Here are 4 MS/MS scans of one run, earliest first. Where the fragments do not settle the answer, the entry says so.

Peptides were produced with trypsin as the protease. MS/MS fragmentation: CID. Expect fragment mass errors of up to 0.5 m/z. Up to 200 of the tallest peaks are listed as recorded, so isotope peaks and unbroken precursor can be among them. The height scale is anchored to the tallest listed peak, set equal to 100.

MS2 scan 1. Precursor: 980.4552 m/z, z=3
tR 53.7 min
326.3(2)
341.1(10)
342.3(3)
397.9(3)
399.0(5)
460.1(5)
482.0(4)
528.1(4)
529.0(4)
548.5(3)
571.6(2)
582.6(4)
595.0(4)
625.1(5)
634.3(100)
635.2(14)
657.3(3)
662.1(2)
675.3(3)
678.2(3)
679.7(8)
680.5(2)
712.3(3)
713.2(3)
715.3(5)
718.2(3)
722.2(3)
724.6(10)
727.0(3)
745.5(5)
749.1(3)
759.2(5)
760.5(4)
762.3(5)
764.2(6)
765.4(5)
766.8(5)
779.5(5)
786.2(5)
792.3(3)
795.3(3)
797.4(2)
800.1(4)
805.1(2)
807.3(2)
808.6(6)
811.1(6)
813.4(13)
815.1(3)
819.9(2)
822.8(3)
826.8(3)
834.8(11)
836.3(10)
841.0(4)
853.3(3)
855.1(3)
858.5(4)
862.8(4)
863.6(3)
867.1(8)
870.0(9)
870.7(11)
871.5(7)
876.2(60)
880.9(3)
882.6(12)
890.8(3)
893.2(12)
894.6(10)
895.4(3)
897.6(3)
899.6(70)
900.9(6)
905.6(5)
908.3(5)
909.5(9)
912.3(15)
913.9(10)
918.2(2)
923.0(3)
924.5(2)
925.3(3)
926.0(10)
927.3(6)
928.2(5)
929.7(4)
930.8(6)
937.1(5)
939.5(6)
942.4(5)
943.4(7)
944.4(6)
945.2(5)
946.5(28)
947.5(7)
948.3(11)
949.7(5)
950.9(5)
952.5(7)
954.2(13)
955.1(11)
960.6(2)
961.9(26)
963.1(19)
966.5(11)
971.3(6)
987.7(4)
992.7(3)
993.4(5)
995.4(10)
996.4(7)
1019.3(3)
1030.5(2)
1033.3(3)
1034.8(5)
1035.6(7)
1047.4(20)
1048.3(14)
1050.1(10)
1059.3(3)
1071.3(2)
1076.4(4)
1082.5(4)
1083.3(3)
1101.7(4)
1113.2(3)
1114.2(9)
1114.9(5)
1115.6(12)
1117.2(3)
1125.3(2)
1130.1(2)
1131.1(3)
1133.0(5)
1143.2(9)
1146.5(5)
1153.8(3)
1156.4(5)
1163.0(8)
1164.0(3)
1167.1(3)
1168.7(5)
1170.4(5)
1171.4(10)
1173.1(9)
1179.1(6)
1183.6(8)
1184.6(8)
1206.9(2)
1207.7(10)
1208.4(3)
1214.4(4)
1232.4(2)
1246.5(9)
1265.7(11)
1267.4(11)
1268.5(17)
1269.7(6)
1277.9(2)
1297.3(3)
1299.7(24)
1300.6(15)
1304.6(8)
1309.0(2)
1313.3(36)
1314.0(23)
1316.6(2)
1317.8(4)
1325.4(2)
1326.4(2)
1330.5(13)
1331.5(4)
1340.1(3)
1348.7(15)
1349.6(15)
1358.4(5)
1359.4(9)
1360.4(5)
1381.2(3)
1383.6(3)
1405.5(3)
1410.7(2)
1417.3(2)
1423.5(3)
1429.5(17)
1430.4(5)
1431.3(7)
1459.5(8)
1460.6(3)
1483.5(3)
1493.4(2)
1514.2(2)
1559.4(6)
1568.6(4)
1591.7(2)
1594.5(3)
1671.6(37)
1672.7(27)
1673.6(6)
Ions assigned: 341.1 [y3], 1267.4 [y11], 634.3 [y11²⁺], 1114.2 [y19²⁺], 1171.4 [y20²⁺], 1313.3 [y23²⁺], 899.6 [y24³⁺], 712.3 [b7], 1671.6 [b15], 836.3 [b15²⁺], 1299.7 [b23²⁺], 813.4 [a8], 876.2 [y23³⁺ or b16-H2O²⁺], 1672.7 [b15 M+1]
Interpretation: LEAPDADELPRSDFDPGQDTYQHPPK selected as M+1 - 0.80

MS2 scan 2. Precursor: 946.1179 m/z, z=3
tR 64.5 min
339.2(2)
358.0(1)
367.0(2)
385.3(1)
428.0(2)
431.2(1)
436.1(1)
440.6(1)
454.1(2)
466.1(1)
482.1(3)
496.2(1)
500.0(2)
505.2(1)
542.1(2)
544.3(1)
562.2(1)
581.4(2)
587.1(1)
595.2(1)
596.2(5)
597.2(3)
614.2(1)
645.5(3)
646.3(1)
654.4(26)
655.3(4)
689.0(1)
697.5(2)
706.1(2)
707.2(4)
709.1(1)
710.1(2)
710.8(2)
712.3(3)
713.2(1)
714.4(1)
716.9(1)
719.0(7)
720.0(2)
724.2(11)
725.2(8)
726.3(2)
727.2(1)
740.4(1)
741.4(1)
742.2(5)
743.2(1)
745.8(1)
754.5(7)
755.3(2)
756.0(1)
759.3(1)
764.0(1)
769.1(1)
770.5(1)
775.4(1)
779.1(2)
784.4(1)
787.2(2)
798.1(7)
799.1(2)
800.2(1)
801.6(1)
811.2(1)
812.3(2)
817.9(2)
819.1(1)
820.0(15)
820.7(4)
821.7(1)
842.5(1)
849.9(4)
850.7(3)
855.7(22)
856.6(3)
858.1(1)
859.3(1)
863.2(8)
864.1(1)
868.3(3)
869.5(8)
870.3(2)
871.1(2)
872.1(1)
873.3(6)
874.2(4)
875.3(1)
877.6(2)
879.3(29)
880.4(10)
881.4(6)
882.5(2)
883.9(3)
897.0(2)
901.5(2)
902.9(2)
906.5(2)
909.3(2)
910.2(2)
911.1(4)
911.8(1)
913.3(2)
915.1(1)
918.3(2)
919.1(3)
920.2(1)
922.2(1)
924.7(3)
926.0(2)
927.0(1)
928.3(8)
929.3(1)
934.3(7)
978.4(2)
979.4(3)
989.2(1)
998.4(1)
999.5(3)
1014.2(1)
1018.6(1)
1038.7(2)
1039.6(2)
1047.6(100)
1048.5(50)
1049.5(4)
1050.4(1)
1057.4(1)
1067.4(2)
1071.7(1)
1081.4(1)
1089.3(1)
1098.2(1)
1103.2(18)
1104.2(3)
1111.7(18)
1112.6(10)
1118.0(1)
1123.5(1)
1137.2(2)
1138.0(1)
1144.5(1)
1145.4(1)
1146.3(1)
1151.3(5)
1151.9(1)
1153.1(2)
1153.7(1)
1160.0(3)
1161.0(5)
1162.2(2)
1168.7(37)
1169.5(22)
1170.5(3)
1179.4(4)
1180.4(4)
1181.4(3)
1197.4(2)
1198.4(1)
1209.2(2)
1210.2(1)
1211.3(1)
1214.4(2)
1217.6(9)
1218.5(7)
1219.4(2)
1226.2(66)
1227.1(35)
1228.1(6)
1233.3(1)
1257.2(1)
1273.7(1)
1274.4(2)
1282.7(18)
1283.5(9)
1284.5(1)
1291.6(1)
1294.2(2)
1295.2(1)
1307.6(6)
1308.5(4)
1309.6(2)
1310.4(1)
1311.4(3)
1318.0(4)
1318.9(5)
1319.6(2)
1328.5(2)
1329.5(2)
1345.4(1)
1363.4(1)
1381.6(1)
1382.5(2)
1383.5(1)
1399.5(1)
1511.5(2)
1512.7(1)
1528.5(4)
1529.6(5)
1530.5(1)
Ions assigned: 712.3 [y6], 1307.6 [y12], 654.4 [y12²⁺], 719.0 [y13²⁺], 754.5 [y14²⁺], 820.0 [y15²⁺], 869.5 [y16²⁺], 1047.6 [y19²⁺], 1111.7 [y20²⁺], 1168.7 [y21²⁺], 1226.2 [y22²⁺], 1282.7 [y23²⁺], 855.7 [y23³⁺], 879.3 [y24³⁺], 742.2 [b7], 1197.4 [b11], 978.4 [b18²⁺], 724.2 [b7-H2O], 713.2 [y6 M+1], 743.2 [b7 M+1], 1198.4 [b11 M+1], 1308.5 [y12 M+1]
Interpretation: EAALN[Deamidated]NQPMQVMAEPSNEPAPALFHK selected as M+1 - 0.90

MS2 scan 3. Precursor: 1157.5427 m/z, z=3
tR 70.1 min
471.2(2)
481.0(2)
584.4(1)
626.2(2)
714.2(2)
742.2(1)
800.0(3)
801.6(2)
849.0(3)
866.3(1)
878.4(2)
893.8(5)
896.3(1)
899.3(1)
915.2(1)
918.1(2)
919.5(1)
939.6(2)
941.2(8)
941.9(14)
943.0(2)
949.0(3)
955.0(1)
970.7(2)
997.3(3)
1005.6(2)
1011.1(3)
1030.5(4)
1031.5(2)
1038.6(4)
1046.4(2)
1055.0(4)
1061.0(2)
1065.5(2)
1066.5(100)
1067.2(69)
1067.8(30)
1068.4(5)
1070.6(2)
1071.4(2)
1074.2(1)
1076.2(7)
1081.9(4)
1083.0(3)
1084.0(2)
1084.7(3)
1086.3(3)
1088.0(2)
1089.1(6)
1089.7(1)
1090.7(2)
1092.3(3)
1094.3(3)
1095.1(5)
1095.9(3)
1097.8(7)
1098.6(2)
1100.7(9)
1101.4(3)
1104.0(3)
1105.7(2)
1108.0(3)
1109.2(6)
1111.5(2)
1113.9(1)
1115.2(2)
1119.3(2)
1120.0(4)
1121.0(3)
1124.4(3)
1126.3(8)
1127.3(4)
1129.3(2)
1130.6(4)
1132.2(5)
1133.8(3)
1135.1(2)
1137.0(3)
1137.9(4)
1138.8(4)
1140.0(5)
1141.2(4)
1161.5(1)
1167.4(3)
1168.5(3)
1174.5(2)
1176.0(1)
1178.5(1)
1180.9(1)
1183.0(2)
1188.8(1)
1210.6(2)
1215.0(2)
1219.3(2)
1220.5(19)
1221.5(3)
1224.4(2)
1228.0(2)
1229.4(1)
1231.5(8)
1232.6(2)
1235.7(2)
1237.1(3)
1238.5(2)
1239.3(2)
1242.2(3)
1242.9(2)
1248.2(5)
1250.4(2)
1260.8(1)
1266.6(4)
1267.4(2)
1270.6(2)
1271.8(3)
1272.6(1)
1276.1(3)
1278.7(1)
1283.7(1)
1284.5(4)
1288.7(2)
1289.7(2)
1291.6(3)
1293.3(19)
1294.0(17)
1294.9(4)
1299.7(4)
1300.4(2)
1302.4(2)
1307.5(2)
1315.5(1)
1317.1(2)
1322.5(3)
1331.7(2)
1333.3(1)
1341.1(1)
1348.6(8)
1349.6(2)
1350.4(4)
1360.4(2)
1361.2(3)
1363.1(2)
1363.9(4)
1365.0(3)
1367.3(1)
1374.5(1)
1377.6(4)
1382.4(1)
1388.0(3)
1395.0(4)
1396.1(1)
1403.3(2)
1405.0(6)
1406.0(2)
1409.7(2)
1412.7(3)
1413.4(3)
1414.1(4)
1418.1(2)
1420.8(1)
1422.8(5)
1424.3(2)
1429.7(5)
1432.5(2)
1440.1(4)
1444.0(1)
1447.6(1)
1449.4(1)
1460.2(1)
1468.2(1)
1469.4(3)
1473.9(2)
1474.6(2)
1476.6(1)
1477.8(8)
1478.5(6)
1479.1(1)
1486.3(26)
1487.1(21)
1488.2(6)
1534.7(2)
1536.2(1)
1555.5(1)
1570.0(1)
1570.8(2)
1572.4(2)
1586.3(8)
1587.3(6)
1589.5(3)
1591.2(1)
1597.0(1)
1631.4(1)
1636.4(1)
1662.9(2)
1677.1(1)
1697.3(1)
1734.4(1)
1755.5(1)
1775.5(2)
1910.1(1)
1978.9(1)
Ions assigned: 1167.4 [y10], 918.1 [y15²⁺], 1011.1 [y17²⁺], 1126.3 [y19²⁺], 1348.6 [y23²⁺], 1412.7 [y24²⁺], 1486.3 [y25²⁺], 1586.3 [y27²⁺], 1100.7 [y28³⁺], 1066.5 [y18-H2O²⁺], 1220.5 [b21²⁺ or y21²⁺], 1168.5 [y10 M+1]
Interpretation: GLQSIFQEQGMTESVHTWQDHGYLATYTNK selected as M+1 - 0.90

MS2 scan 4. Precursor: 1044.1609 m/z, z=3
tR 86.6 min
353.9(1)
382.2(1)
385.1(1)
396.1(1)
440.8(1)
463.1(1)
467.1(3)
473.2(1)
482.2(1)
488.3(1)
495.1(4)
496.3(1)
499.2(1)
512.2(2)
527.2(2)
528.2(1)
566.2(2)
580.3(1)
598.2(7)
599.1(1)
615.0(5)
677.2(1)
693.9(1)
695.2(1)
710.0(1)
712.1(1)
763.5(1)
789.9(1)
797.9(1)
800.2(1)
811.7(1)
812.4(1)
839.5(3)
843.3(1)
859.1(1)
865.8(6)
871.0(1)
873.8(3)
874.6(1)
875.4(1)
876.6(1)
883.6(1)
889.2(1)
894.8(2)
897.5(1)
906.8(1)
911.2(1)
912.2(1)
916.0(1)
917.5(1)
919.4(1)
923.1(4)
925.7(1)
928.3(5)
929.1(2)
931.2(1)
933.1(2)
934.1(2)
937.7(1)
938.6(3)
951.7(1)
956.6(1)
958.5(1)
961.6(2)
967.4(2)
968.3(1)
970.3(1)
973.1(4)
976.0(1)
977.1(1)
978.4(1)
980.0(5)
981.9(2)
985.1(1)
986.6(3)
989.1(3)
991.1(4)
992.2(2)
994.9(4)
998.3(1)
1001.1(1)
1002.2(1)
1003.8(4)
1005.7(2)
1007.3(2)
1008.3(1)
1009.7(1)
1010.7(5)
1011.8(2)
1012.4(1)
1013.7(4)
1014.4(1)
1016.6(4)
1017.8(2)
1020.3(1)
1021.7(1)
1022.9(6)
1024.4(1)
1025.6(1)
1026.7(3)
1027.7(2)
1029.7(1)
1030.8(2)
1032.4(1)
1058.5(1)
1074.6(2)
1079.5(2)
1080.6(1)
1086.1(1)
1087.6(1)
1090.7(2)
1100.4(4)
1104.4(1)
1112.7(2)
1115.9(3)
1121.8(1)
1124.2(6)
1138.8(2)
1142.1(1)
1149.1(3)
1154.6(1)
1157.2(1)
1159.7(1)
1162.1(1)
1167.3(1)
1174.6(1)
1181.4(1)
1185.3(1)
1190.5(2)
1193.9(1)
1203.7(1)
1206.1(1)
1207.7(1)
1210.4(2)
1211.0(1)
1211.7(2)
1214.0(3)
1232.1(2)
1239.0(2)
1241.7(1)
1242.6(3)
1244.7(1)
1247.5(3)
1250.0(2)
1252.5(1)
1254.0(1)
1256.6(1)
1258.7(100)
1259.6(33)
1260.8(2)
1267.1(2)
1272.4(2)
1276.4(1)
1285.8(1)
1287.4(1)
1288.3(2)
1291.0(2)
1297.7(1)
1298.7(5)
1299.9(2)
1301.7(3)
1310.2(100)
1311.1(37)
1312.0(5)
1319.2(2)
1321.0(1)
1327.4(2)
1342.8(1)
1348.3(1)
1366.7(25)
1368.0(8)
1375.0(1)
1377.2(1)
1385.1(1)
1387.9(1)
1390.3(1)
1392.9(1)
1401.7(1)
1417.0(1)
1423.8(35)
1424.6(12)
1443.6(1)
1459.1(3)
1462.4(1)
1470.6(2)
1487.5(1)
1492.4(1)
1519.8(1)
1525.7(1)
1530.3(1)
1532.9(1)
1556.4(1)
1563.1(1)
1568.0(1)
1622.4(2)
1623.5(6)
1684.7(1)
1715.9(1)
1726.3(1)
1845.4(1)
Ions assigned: 1124.2 [y21²⁺], 1210.4 [y23²⁺], 1258.7 [y24²⁺], 839.5 [y24³⁺], 1310.2 [y25²⁺], 1366.7 [y26²⁺], 1423.8 [y27²⁺], 1459.1 [y28²⁺], 1242.6 [y11-H2O], 598.2 [b7-NH3], 1079.5 [b12-NH3], 599.1 [b7-NH3 M+1], 1080.6 [b12-NH3 M+1]
Interpretation: AAAANLCPGDVILAIDGFGTESMTHADAQDR - 0.90